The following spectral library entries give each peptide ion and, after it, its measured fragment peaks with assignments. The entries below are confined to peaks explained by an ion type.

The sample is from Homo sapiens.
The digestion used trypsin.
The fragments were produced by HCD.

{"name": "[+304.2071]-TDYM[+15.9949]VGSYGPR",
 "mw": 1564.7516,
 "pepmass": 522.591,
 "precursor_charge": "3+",
 "peaks": [
  {"mass": 112.087, "RelativeIntensity": 7, "annotation": "immonium R-NH3"},
  {"mass": 136.075, "RelativeIntensity": 100, "annotation": "immonium Y"},
  {"mass": 175.119, "RelativeIntensity": 31, "annotation": "y1"},
  {"mass": 255.145, "RelativeIntensity": 18, "annotation": "y2-NH3"},
  {"mass": 305.215, "RelativeIntensity": 14, "annotation": "whole tag"},
  {"mass": 312.166, "RelativeIntensity": 19, "annotation": "y3-NH3"},
  {"mass": 329.193, "RelativeIntensity": 15, "annotation": "y3"},
  {"mass": 406.261, "RelativeIntensity": 8, "annotation": "b1"},
  {"mass": 492.256, "RelativeIntensity": 11, "annotation": "y4"},
  {"mass": 579.287, "RelativeIntensity": 17, "annotation": "y5"},
  {"mass": 618.295, "RelativeIntensity": 8, "annotation": "y6-H2O"},
  {"mass": 636.308, "RelativeIntensity": 67, "annotation": "y6"},
  {"mass": 656.357, "RelativeIntensity": 14, "annotation": "a3"},
  {"mass": 684.353, "RelativeIntensity": 84, "annotation": "b3"},
  {"mass": 735.375, "RelativeIntensity": 35, "annotation": "y7"},
  {"mass": 831.386, "RelativeIntensity": 13, "annotation": "b4"},
  {"mass": 832.389, "RelativeIntensity": 13, "annotation": "b4 iso1"}
]}
Probability: 0.99

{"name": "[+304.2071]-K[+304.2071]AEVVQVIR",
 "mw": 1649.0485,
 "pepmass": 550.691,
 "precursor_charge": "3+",
 "peaks": [
  {"mass": 175.119, "RelativeIntensity": 100, "annotation": "y1"},
  {"mass": 271.176, "RelativeIntensity": 17, "annotation": "y2-NH3"},
  {"mass": 305.215, "RelativeIntensity": 13, "annotation": "whole tag"},
  {"mass": 469.302, "RelativeIntensity": 46, "annotation": "b3^2+"},
  {"mass": 515.327, "RelativeIntensity": 14, "annotation": "y4"},
  {"mass": 518.837, "RelativeIntensity": 53, "annotation": "b4^2+"},
  {"mass": 568.370, "RelativeIntensity": 62, "annotation": "b5^2+"},
  {"mass": 614.396, "RelativeIntensity": 14, "annotation": "y5"},
  {"mass": 632.399, "RelativeIntensity": 76, "annotation": "b6^2+"},
  {"mass": 673.427, "RelativeIntensity": 13, "annotation": "b7-NH3^2+"},
  {"mass": 681.934, "RelativeIntensity": 14, "annotation": "b7^2+"},
  {"mass": 713.466, "RelativeIntensity": 32, "annotation": "y6"},
  {"mass": 842.508, "RelativeIntensity": 15, "annotation": "y7"},
  {"mass": 913.543, "RelativeIntensity": 46, "annotation": "y8"}
]}
Probability: 0.99